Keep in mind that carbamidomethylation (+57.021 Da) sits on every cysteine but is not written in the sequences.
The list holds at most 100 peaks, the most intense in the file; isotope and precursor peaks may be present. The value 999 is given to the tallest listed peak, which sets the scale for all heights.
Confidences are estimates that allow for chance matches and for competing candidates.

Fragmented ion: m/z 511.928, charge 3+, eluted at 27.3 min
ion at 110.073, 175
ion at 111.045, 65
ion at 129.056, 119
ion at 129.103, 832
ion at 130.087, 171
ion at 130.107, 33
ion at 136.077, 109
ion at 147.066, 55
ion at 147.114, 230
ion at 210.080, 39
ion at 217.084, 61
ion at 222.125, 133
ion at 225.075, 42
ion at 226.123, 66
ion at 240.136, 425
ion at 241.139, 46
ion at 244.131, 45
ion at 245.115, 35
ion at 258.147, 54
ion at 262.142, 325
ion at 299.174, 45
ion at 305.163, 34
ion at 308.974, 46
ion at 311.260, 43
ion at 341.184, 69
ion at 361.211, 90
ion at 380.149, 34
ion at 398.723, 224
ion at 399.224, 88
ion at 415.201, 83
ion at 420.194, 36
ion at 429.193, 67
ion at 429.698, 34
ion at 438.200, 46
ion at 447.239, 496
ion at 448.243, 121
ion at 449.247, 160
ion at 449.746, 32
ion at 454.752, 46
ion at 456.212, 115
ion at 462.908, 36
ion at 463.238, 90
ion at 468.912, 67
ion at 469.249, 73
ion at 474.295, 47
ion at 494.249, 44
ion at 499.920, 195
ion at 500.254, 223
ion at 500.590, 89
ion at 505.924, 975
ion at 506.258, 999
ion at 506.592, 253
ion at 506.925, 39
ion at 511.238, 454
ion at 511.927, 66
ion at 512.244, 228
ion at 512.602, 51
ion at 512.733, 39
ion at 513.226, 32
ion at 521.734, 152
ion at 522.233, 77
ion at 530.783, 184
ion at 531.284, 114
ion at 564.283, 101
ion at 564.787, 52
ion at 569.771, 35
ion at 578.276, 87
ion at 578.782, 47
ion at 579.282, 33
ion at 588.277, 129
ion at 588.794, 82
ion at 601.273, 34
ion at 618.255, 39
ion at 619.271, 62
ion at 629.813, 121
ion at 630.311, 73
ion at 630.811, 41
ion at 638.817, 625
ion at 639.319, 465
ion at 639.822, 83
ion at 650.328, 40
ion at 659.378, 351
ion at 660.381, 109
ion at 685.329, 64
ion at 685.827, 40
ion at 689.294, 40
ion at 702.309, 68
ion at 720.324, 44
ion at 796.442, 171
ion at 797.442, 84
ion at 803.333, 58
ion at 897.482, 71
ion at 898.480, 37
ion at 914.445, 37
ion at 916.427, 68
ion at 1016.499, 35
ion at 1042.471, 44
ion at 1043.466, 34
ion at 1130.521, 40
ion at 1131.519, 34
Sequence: EKTDYTHANLVDK (99%)
Modifications: none
Share of listed intensity explained: 71%
Backbone bonds with an ion: 10 of 12
Source protein: LRP2-binding protein (LRP2BP, Q9P2M1)
Residues: 33-45
Neutral mass: 1532.762 Da
Residues whose order the peaks leave open: T3-D4, A8-N9
Peak annotations:
| m/z | ion |
|---|---|
| 506.26 | parent-H2O³⁺+i |
| 505.92 | parent-H2O³⁺ |
| 129.10 | y(1)-H2O |
| 638.82 | y(11)²⁺ |
| 639.32 | y(11)²⁺+i |
| 240.14 | b(2)-H2O |
| 659.38 | y(6) |
| 262.14 | y(2) |
| 506.59 | parent-H2O³⁺+2i |
| 147.11 | y(1) |
| 398.72 | y(7)²⁺ |
| 530.78 | y(9)²⁺ |
| 110.07 | immonium H |
| 130.09 | y(1)-NH3 |
| 796.44 | y(7) |
| 449.25 | y(8)²⁺ |
| 521.73 | b(9)-H2O²⁺ |
| 629.81 | y(11)-H2O²⁺ |
| 456.21 | b(4)-H2O |
| 531.28 | y(9)²⁺+i |
| 660.38 | y(6)+i |
| 136.08 | immonium Y |
| 361.21 | y(3) |
| 399.22 | y(7)²⁺+i |
| 578.28 | b(10)-H2O²⁺ |
| 797.44 | y(7)+i |
| 639.82 | y(11)²⁺+2i |
| 522.23 | b(9)-H2O²⁺+i |
| 469.25 | y(12)³⁺+i |
| 630.31 | y(11)-H2O²⁺+i |
| 897.48 | y(8) |
| 341.18 | b(3)-H2O |
| 429.19 | b(7)-H2O²⁺ |
| 468.91 | y(12)³⁺ |
| 511.93 | parent³⁺ |
| 685.33 | b(12)-H2O²⁺ |
| 619.27 | b(5)-H2O |
| 217.08 | int(TD) |
| 258.15 | b(2) |
| 578.78 | b(10)-H2O²⁺+i |
| 474.30 | y(4) |
| 241.14 | b(2)-H2O+i |
| 438.20 | b(7)²⁺ |
| 299.17 | int(ANL) |
| 244.13 | y(2)-H2O |
| 1042.47 | b(9)-H2O |
| 720.32 | b(6)-H2O |
| 630.81 | y(11)-H2O²⁺+2i |
| 685.83 | b(12)-H2O²⁺+i |
| 506.93 | parent-H2O³⁺+3i |
| 898.48 | y(8)+i |
| 245.12 | y(2)-NH3 |
| 429.70 | b(7)-H2O²⁺+i |
| 380.15 | int(TDY) |
| 1043.47 | b(9)-H2O+i |
| 579.28 | b(10)-H2O²⁺+2i |
| 130.11 | y(1)-H2O+i |
| 449.75 | y(8)²⁺+i |

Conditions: The sample under study is from Homo sapiens. Proteins were digested with trypsin. Fragmentation type: HCD.